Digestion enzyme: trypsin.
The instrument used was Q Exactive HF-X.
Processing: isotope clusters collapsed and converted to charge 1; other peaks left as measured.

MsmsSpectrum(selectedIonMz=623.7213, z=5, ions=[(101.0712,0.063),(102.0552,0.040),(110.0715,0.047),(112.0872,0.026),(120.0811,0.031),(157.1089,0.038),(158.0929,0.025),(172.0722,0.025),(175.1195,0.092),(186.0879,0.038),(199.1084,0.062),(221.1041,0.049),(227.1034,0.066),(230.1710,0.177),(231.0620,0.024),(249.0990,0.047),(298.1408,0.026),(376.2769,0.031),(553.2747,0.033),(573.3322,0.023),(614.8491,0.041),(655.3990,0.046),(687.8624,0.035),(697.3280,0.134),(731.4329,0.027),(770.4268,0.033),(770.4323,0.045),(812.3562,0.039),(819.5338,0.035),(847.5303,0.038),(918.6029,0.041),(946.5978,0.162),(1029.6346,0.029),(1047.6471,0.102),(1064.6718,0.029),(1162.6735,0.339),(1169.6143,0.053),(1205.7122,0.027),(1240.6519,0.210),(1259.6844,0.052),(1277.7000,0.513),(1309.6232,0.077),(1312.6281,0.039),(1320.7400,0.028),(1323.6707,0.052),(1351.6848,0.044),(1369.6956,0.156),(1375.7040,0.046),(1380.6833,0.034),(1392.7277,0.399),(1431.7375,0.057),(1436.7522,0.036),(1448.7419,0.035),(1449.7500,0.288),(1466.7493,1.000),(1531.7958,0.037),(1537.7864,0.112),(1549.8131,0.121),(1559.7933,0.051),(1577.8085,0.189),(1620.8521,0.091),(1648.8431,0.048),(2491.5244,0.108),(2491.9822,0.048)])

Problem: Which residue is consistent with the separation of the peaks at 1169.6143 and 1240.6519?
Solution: That is a gap of 71.0376, so it matches alanine (A) (residue mass 71.0371).

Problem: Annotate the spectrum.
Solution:
- y1, 175.1195
- y5, 553.2747
- y7, 697.3280
- y8, 812.3562
- y9, 1169.6143
- y10, 1240.6519
- y11, 1369.6956
- y12, 1466.7493
- y13, 1537.7864
- b7, 847.5303
- b8, 946.5978
- b9, 1047.6471
- b10, 1162.6735
- b11, 1277.7000
- b12, 1392.7277
- b13, 1449.7500
- b14, 1577.8085
- b15, 1648.8431
- y1-H2O, 157.1089
- y1-NH3, 158.0929
- y11-H2O, 1351.6848
- y12-H2O, 1448.7419
- b6-NH3, 731.4329
- b9-H2O, 1029.6346
- b10-NH3^2, 573.3322
- b11-H2O, 1259.6844
- b12-NH3, 1375.7040
- b12-H2O^2, 687.8624
- b13-H2O, 1431.7375
- b14-H2O, 1559.7933
- a7, 819.5338
- a8, 918.6029
- a14, 1549.8131
- a15, 1620.8521
- int. GQ, 186.0879
- int. PE-CO, 199.1084
- int. PE, 227.1034
- int. DD, 231.0620
- int. APE, 298.1408
- int. PEAK[TMT6plex], 655.3990
- int. PEAK[TMT6plex]D, 770.4268
- immonium Q, 101.0712
- immonium E, 102.0552
- immonium R-NH3, 112.0872
- immonium F, 120.0811
- whole tag, 230.1710

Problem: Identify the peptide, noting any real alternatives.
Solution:
#1 RPLRPQVVTDDDGQAPEAK[TMT6plex]DGSSFSGR (confidence 99%)